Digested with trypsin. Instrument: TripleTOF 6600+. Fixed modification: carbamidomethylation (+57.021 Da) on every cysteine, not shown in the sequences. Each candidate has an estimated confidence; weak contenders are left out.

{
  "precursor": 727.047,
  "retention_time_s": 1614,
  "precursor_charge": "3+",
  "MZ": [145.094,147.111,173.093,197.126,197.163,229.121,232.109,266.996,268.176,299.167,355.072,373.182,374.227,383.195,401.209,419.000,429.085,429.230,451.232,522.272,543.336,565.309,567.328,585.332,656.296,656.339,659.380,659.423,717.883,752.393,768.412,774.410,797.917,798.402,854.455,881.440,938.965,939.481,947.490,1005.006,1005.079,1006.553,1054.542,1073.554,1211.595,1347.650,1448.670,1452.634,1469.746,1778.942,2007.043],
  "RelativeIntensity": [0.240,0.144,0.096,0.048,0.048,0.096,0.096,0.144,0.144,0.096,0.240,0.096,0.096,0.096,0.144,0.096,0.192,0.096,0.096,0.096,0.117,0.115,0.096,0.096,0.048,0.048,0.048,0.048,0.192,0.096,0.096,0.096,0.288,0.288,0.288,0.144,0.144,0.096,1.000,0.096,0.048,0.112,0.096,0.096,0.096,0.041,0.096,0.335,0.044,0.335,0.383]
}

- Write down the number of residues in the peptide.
  Peptide length = 19 residues.

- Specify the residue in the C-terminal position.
  K, lysine.

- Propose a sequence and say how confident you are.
  ATIDALTYEQSLVDRNLEK (confident)

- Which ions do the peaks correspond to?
  147.111 is y1, 173.093 is b2, 229.121 is int(ID), 383.195 is b4-H2O, 401.209 is b4, 567.328 is b6-H2O, 585.332 is b6, 659.380 is y5, 774.410 is y6, 797.917 is y13^2+, 854.455 is y14^2+, 881.440 is y15-NH3^2+, 938.965 is y16-NH3^2+, 947.490 is y16^2+, 1054.542 is y18^2+, 1778.942 is y15, 2007.043 is y17

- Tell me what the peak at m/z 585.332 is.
  mz=585.332; ion=b6; description=the first 6 residues (ATIDAL), charge 1+